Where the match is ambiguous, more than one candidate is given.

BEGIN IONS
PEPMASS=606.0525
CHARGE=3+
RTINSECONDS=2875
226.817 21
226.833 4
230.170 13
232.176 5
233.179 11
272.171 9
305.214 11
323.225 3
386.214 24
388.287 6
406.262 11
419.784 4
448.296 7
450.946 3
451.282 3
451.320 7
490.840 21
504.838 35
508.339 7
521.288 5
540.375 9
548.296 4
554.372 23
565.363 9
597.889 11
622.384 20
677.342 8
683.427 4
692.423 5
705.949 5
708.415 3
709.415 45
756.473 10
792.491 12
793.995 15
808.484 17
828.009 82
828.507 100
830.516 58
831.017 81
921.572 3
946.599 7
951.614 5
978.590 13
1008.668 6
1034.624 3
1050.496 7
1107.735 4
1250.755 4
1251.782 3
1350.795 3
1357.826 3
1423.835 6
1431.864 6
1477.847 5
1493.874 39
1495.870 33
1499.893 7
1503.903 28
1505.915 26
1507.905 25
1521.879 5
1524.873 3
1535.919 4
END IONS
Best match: (tmtpro)-TK(tmtpro)GLVSGGGK(tmtpro) 99%
Modifications: a TMTpro tag on the N-terminus, a TMTpro tag on K2 and a TMTpro tag on K10
Monoisotopic mass: 1815.1400 Da
Bonds covered: 9 of 9
From protein: Large ribosomal subunit protein uL4 (rplD, P61061)
Organism: Bdellovibrio bacteriovorus
Order not fixed by the main ion series: none
Fragment annotation: 305.214 is cleaved tag, 406.262 is b1, 419.784 is b2++, 448.296 is b3++, 451.320 is y1, 504.838 is b4++, 508.339 is y2, 554.372 is b5++, 565.363 is y3, 597.889 is b6++, 622.384 is y4, 705.949 is y9++, 709.415 is y5, 808.484 is y6, 921.572 is y7, 978.590 is y8, 1008.668 is b4, 1107.735 is b5, 1251.782 is b7

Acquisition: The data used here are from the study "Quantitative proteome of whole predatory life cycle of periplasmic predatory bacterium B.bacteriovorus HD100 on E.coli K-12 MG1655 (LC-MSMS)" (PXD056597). Source organism: Bdellovibrio bacteriovorus HD100. Recorded for this sample: strain: HD100 and K-12 MG1655; material: cell pellet; genotype: wild type; medium: Ca/HEPES buffer. For digestion, trypsin was used. What were the spectra measured on? Orbitrap Fusion Lumos.